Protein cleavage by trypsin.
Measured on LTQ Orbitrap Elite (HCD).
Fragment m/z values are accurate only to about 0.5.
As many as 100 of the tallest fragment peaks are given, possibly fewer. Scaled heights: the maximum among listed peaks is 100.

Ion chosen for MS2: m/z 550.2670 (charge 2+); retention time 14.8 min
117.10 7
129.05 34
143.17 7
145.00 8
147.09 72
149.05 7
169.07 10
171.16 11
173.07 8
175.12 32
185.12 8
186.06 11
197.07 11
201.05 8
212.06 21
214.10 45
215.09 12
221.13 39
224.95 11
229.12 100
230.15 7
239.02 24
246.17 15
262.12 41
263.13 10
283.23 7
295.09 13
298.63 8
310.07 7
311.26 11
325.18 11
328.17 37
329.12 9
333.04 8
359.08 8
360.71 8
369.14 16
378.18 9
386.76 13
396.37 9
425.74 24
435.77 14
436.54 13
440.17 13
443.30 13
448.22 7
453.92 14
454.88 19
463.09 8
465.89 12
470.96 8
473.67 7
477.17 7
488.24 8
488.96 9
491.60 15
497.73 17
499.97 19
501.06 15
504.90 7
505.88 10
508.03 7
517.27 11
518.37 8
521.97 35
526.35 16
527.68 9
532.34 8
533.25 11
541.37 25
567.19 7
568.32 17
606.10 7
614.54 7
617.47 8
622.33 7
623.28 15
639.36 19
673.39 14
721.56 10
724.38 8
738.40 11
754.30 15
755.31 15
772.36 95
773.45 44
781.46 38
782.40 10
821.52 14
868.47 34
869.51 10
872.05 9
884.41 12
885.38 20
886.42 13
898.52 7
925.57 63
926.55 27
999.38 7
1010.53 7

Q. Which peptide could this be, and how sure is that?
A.
  SSGSGSDYLVK: 0.99

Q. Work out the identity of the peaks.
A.
y1-H2O	129.05
a2 or y1	147.09
b2	175.12
b3-H2O	214.10
y2	246.17
precursor-H2O++	541.37
y6	724.38
y7	781.46
y7 isotope	782.40
y8	868.47
y8 isotope	869.51
y9	925.57
y9 isotope	926.55

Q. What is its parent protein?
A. Glucanase (Ccel_0734, B8I7V6, Ruminiclostridium cellulolyticum), residues 273 to 283.

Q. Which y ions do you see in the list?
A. y2, y6, y7, y8 and y9.

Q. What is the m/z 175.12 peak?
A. m/z 175.12 represents b2, namely the first 2 residues (SS), charge 1+.

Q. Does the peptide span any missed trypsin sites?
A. No.